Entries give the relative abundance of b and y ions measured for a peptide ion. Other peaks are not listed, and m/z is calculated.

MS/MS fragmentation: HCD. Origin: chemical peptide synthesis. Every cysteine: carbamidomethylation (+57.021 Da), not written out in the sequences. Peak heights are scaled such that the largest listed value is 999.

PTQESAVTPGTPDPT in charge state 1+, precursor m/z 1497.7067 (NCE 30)
217.118;280 y2
327.166;90 b3
429.198;290 y4
456.209;360 b4
543.241;160 b5
614.278;330 b6
684.320;999 y7
713.346;380 b7
785.368;549 y8
814.394;340 b8
1069.516;100 b11

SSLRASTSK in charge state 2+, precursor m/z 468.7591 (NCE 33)
147.113;999 y1
175.071;180 b2
234.145;629 y2
258.150;30 b5 2+
288.155;20 b3
301.666;20 b6 2+
335.193;120 y3
381.727;90 y7 2+
422.225;80 y4
425.243;190 y8 2+
444.257;310 b4
493.262;120 y5
515.294;140 b5
602.326;360 b6
649.363;110 y6
703.373;799 b7
790.405;739 b8
849.479;100 y8

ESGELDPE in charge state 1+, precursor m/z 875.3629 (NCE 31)
148.060;30 y1
217.082;50 b2
245.113;999 y2
274.103;140 b3
360.140;230 y3
403.146;210 b4
516.230;70 b5
631.257;190 b6

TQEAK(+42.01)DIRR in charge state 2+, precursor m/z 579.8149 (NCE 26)
175.119;749 y1
230.114;519 b2
359.156;280 b3
400.741;999 y6 2+
430.193;140 b4
444.304;769 y3
465.262;250 y7 2+
529.291;120 y8 2+
600.299;100 b5
715.326;460 b6
929.516;100 y7
984.511;659 b8

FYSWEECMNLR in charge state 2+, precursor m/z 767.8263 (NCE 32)
175.119;160 y1
288.203;90 y2
311.139;360 b2
398.171;200 b3
402.246;100 y3
533.286;110 y4
569.244;50 y8 2+
693.317;280 y5
822.360;579 y6
951.402;759 y7
1137.482;370 y8
1224.514;999 y9
1387.577;80 y10

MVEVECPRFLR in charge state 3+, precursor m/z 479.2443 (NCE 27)
175.119;20 y1
231.116;70 b2
360.159;10 b3
424.732;40 y6 2+
489.253;50 y7 2+
538.787;160 y8 2+
603.308;999 y9 2+
652.843;330 y10 2+

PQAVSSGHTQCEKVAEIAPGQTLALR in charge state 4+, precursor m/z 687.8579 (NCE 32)
175.119;40 y1
226.119;240 b2
288.203;20 y2
297.156;140 b3
359.240;60 y3
382.688;20 b8 2+
396.224;60 b4
428.256;460 y8 2+
433.212;10 b9 2+
463.775;50 y9 2+
472.324;70 y4
483.256;10 b5
503.909;10 b14 3+
527.588;20 b15 3+
570.602;30 b16 3+
573.372;160 y5
577.256;20 b11 2+
608.297;20 b17 3+
627.310;20 b7
631.976;20 b18 3+
641.778;70 b12 2+
701.430;80 y6
705.825;50 b13 2+
755.359;50 b14 2+
758.452;260 y7
764.369;40 b8
790.878;70 b15 2+
855.505;999 y8
865.416;10 b9
911.941;20 b17 2+
926.542;190 y9
947.460;40 b18 2+
993.475;20 b10
1039.626;50 y10
1239.706;30 y12
1282.548;30 b12
1338.774;10 y13

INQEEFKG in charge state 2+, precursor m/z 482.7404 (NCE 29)
204.134;210 y2
228.134;240 b2
351.203;260 y3
356.193;90 b3
426.198;100 y7 2+
480.245;160 y4
609.288;230 y5
737.346;480 y6
851.389;999 y7

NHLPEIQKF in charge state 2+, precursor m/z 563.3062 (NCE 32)
166.086;150 y1
252.109;999 b2
294.181;230 y2
365.193;799 b3
422.240;70 y3
506.285;50 y8 2+
535.324;50 y4
591.289;190 b5
704.373;140 b6
761.419;500 y6
832.431;160 b7
874.503;180 y7

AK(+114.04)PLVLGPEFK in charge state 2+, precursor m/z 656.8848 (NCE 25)
294.181;10 y2
314.182;360 b2
500.297;50 y9 2+
520.277;20 y4
524.319;10 b4
577.298;50 y5
621.366;30 y10 2+
623.388;20 b5
690.382;60 y6
736.472;20 b6
789.451;30 y7
793.493;10 b7
902.535;10 y8
999.587;999 y9
1019.588;10 b9